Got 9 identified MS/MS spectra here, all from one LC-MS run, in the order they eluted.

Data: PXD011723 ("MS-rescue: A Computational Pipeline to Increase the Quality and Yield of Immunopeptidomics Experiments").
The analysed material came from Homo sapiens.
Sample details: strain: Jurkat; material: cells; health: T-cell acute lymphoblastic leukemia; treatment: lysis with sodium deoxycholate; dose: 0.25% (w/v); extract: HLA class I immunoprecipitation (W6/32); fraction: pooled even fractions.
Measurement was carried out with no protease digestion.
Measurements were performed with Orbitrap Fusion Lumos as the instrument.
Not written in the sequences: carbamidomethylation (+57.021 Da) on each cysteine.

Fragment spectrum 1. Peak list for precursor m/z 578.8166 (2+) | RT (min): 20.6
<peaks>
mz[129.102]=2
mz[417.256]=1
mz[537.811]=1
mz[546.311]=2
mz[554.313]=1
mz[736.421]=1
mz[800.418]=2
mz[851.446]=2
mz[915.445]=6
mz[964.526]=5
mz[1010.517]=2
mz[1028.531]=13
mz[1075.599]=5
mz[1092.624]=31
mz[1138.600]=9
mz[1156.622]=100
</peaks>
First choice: KIDM(ox)VHRNK, 90%
Matched intensity: 74%
Peak annotations: 129.102 (y1-H2O) | 417.256 (y3) | 554.313 (y4) | 736.421 (y6-CH4SO) | 800.418 (y6) | 851.446 (y7-CH4SO) | 915.445 (y7) | 964.526 (y8-CH4SO) | 1010.517 (b8) | 1028.531 (y8) | 1156.622 (precursor)

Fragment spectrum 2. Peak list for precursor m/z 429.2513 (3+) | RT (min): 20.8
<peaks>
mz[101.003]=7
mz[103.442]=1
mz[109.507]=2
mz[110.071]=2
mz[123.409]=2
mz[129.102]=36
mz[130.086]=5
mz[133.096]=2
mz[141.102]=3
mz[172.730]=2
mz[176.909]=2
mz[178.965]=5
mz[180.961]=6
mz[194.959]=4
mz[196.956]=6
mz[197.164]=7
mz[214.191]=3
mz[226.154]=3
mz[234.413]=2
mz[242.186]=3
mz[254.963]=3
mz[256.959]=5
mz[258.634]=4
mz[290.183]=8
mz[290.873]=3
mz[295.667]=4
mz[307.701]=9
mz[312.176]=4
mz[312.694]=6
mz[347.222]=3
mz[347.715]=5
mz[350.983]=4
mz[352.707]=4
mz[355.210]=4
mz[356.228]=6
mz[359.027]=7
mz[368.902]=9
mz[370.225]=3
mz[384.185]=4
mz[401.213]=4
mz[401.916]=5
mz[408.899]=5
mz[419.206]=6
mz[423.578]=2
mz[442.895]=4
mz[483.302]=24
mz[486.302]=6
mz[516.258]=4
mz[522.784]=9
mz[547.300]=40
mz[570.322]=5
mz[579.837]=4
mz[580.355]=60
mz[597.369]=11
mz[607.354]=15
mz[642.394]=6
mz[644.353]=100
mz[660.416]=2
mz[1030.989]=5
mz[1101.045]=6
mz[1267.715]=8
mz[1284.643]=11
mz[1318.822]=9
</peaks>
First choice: KIKNGTPPM(ox)RK, 90%
Matched intensity: 57%
Peak annotations: 129.102 (y1-H2O) | 130.086 (y1-NH3) | 214.191 (a2) | 242.186 (b2) | 312.694 (b6-H2O^2) | 356.228 (internal IKN) | 370.225 (b7^2) | 401.213 (internal KNGT) | 423.578 (precursor-NH3^3) | 483.302 (y4-CH4SO) | 522.784 (y9^2) | 547.300 (y4) | 570.322 (b10^2) | 580.355 (y5-CH4SO) | 642.394 (b6) | 644.353 (y5)

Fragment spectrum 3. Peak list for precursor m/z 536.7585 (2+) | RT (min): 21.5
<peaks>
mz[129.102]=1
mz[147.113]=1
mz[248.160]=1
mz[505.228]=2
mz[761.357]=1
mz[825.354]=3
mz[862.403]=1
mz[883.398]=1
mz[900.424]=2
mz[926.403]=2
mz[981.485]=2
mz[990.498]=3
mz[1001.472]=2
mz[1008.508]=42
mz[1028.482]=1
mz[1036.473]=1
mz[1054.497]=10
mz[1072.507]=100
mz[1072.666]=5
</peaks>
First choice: ATYREGM(ox)TK, 90%
Matched intensity: 64%
Peak annotations: 129.102 (y1-H2O) | 147.113 (y1) | 248.160 (y2) | 761.357 (b7-CH4SO) | 825.354 (b7) | 862.403 (b8-CH4SO) | 883.398 (y7-NH3) | 900.424 (y7) | 926.403 (b8) | 1001.472 (y8) | 1072.507 (precursor)

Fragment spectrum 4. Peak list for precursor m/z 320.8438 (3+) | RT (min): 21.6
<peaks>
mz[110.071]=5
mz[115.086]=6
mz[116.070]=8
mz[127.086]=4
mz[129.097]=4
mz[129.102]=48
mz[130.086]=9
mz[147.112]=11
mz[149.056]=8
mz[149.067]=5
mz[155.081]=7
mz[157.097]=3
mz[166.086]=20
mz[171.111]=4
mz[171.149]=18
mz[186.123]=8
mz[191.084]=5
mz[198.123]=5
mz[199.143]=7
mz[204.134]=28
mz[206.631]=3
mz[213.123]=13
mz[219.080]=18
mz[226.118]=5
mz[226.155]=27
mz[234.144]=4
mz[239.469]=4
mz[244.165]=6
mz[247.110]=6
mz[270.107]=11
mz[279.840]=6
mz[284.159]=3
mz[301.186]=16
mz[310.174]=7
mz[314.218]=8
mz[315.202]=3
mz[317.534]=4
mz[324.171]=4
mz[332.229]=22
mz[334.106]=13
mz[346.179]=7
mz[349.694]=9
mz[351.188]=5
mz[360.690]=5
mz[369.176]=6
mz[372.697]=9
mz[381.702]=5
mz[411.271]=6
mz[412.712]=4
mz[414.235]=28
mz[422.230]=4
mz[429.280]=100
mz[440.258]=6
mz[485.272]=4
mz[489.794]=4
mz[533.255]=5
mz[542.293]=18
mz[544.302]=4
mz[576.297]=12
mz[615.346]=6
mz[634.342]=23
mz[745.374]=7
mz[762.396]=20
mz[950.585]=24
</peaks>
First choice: VVM(ox)ADPKGK, 99%
Matched intensity: 42%
Peak annotations: 129.102 (y1-H2O) | 130.086 (y1-NH3) | 147.112 (y1) | 171.149 (a2) | 186.123 (y2-H2O) | 199.143 (b2) | 204.134 (y2) | 206.631 (y4-NH3^2) | 314.218 (y3-H2O) | 315.202 (y3-NH3) | 332.229 (y3) | 334.106 (internal M(ox)AD) | 346.179 (b3) | 411.271 (y4-H2O) | 429.280 (y4) | 615.346 (y6)

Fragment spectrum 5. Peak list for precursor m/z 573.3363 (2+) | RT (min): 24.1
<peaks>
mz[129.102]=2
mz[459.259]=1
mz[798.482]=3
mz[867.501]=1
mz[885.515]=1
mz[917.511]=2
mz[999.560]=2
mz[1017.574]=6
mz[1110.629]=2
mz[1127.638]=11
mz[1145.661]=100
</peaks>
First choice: RLAELSKSNK, 90%
Matched intensity: 84%
Peak annotations: 129.102 (y1-H2O) | 459.259 (y4-NH3) | 798.482 (b7) | 867.501 (b8-H2O) | 885.515 (b8) | 999.560 (b9) | 1145.661 (precursor)

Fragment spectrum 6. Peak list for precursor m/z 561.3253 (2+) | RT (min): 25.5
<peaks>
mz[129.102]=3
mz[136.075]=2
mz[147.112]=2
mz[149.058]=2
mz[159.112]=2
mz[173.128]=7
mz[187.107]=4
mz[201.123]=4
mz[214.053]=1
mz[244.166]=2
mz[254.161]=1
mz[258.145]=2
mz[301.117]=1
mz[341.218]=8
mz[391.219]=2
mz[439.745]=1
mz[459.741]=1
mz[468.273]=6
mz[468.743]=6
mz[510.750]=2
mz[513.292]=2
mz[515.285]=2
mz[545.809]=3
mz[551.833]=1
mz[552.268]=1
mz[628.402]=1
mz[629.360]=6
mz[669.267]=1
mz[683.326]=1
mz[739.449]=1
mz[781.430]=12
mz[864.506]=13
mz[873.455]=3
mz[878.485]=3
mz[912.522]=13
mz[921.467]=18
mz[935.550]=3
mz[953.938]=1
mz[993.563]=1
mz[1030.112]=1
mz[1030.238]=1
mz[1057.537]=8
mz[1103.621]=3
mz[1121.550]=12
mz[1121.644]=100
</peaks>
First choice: SVAPARAQPPK, 99%
Matched intensity: 60%
Peak annotations: 129.102 (y1-H2O) | 147.112 (y1) | 159.112 (a2) | 187.107 (b2) | 244.166 (y2) | 258.145 (b3) | 341.218 (y3) | 391.219 (b8^2) | 439.745 (b9^2) | 468.273 (y9^2) | 781.430 (b8) | 864.506 (y8) | 878.485 (b9) | 935.550 (y9) | 1121.644 (precursor)

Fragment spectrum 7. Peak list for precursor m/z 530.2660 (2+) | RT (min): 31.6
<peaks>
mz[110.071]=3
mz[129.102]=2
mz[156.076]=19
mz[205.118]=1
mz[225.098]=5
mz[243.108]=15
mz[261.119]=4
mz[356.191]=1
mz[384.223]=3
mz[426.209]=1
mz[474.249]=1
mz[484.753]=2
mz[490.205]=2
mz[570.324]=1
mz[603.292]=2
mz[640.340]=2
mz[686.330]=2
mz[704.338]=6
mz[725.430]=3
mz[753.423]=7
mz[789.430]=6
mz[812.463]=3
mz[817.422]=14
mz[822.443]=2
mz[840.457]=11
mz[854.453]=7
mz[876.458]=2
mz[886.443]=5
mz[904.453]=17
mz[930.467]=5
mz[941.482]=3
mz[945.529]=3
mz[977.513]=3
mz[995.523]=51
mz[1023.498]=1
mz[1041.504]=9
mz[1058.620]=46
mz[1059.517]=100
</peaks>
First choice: RM(ox)ADLTISH, 99%
Matched intensity: 60%
Peak annotations: 110.071 (immonium H) | 156.076 (y1) | 225.098 (y2-H2O) | 243.108 (y2) | 356.191 (y3) | 426.209 (b4-CH4SO) | 490.205 (b4) | 570.324 (y5) | 603.292 (b5) | 640.340 (b6-CH4SO) | 686.330 (b6-H2O) | 704.338 (b6) | 753.423 (b7-CH4SO) | 789.430 (a7) | 817.422 (b7) | 840.457 (b8-CH4SO) | 876.458 (a8) | 886.443 (b8-H2O) | 904.453 (b8) | 1059.517 (precursor)

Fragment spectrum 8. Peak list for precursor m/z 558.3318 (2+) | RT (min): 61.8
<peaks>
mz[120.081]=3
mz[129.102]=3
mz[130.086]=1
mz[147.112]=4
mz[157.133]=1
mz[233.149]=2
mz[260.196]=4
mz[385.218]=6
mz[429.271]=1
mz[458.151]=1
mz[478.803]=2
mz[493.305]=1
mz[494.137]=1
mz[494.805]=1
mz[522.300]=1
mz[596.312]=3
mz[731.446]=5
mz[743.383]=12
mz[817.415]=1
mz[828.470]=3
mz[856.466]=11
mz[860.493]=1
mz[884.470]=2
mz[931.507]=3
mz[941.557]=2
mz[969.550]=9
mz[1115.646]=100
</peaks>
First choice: RLDPNFLLK, 99%
Matched intensity: 36%
Peak annotations: 120.081 (immonium F) | 129.102 (y1-H2O) | 130.086 (y1-NH3) | 147.112 (y1) | 260.196 (y2) | 385.218 (b3) | 596.312 (b5) | 731.446 (y6) | 743.383 (b6) | 828.470 (a7) | 856.466 (b7) | 941.557 (a8) | 969.550 (b8)

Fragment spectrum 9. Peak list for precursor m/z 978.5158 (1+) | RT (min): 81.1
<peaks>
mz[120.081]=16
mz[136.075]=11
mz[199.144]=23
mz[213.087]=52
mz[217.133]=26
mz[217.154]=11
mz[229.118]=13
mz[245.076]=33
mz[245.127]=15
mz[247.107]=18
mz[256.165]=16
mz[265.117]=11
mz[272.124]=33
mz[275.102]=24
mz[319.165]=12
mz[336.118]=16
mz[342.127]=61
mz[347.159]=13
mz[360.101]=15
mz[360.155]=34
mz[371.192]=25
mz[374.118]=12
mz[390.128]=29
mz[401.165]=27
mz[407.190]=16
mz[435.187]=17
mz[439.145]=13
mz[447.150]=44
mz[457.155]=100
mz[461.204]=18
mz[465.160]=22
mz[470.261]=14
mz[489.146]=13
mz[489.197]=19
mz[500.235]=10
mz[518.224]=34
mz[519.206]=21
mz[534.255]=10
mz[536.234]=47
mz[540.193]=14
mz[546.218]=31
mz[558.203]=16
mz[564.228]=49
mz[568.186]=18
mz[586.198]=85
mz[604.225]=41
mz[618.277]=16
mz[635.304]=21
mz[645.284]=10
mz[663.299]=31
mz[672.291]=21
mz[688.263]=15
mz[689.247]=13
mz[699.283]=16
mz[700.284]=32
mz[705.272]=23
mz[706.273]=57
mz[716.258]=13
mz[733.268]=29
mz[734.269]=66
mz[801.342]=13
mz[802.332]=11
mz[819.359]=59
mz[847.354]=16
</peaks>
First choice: EYDGVVVVV, 90%
Matched intensity: 19%
Peak annotations: 136.075 (immonium Y) | 199.144 (y2-H2O) | 217.154 (y2) | 265.117 (a2) | 447.150 (b4-H2O) | 465.160 (b4) | 536.234 (a5) | 546.218 (b5-H2O) | 564.228 (b5) | 635.304 (a6) | 645.284 (b6-H2O) | 663.299 (b6)